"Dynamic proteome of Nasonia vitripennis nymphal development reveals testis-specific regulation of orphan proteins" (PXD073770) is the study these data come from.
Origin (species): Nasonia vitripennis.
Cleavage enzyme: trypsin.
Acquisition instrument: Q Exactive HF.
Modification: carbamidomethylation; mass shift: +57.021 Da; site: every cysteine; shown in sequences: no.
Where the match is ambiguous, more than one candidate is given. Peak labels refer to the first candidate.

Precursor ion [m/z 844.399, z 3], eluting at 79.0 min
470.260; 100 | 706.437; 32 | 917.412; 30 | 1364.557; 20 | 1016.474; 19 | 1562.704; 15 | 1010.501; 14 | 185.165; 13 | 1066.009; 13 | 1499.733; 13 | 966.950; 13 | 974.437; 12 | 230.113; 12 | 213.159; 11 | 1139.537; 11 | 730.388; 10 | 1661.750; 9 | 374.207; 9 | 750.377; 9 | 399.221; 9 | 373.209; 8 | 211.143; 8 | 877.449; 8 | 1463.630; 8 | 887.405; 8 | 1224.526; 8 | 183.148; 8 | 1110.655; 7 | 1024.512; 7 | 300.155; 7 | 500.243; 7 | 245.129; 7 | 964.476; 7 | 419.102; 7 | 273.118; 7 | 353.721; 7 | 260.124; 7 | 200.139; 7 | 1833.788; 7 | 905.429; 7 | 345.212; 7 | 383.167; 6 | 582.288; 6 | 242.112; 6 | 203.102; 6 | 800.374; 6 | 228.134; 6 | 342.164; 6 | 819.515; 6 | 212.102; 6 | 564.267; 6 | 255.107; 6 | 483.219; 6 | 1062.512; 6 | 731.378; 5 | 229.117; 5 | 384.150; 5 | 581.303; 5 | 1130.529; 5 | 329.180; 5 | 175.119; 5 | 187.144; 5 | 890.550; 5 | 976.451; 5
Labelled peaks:
y3 +PEK 373.209
y4 +P 470.260
y7 +SQD 800.374
y8 +S 887.405
y9 +S 974.437
y11 +SY 1224.526
y16^2+ 917.412
y18^2+ +VV 1016.474
y19^2+ +V 1066.009
b3 +GNT 273.118
b5 +QV 500.243
b3-H2O 255.107
b4-H2O 383.167
b4-NH3 384.150
b5-NH3 483.219
b6-H2O 581.303
b6-NH3 582.288
int(QV-CO) 200.139
int(TQ-H2O) 212.102
int(QV) 228.134
int(TQ) 230.113
int(PF) 245.129
int(TQV) 329.180
First choice: GNTQVVVPFLTESYSSSQDPPEK with a sodium ion in place of a proton (+21.982 Da); the site is not settled, probability 0.90
Source protein: E1 ubiquitin-activating enzyme (A0A7M7T829)